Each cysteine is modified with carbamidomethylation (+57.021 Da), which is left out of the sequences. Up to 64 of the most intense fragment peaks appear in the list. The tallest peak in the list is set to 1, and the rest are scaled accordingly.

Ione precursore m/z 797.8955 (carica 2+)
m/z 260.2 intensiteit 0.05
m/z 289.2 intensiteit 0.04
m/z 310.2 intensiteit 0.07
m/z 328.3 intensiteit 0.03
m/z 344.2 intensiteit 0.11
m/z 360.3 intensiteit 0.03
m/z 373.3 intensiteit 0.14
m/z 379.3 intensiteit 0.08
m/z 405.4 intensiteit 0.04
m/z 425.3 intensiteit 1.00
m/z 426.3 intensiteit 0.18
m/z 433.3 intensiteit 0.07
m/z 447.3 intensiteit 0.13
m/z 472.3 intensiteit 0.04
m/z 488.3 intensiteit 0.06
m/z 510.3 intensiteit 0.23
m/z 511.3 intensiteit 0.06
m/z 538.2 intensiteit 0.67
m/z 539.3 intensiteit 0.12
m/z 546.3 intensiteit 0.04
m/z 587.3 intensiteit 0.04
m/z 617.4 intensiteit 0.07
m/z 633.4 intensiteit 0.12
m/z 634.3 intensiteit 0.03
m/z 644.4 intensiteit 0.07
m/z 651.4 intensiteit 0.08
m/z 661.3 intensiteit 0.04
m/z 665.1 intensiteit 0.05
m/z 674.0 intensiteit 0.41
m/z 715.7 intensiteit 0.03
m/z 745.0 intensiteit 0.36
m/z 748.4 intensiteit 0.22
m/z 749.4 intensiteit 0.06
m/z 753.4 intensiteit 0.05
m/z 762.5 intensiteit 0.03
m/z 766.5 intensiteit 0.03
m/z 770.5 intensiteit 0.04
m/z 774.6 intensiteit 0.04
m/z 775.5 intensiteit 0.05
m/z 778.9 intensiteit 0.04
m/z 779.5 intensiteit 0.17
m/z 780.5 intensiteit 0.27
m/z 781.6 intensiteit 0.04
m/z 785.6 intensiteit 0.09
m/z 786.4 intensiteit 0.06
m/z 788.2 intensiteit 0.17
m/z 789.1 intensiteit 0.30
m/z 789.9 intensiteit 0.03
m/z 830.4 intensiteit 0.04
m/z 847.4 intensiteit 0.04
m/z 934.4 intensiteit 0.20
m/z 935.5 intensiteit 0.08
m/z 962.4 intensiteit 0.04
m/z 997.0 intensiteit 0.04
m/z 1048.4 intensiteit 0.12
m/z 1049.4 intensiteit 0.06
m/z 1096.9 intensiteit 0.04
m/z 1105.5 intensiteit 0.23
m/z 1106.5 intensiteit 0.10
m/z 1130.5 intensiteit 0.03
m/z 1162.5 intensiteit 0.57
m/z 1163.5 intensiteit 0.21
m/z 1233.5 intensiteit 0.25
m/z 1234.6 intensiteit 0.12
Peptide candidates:
#1 FTLAGGNWDSVSAAAK - 99%
Modified residues: none
Formula: C71H107N19O23
Matched intensity: 46%
Backbone bonds with an ion: 12 of 15
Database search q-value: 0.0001
Measured neutral mass: 1593.776 Da
Order not shown by the fragments: F1-T2, A14-K16
Peak identities: 289.2: y3; 344.2: b3-H2O; 360.3: y4; 433.3: b4; 447.3: y5; 472.3: b5-H2O; 546.3: y6; 617.4: y13(2+); 633.4: y7; 634.3: y7 M+1; 644.4: b7-NH3; 661.3: b7; 674.0: y14(2+); 748.4: y8; 749.4: y8 M+1; 789.1: p-H2O(2+); 830.4: b8-NH3; 847.4: b8; 934.4: y9; 935.5: y9 M+1; 962.4: b9; 1048.4: y10; 1049.4: b10; 1105.5: y11; 1106.5: y11 M+1; 1130.5: b11-H2O; 1162.5: y12; 1163.5: y12 M+1; 1233.5: y13; 1234.6: y13 M+1

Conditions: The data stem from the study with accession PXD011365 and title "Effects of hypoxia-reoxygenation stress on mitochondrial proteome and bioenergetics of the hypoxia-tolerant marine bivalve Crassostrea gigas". The sample was prepared from Magallana gigas. Sample conditions: material: gill mitochondria; extract: phosphoprotein-enriched mitochondrial proteins. The sample was digested using trypsin. Low-resolution MS/MS; allow 0.5 m/z on fragment masses.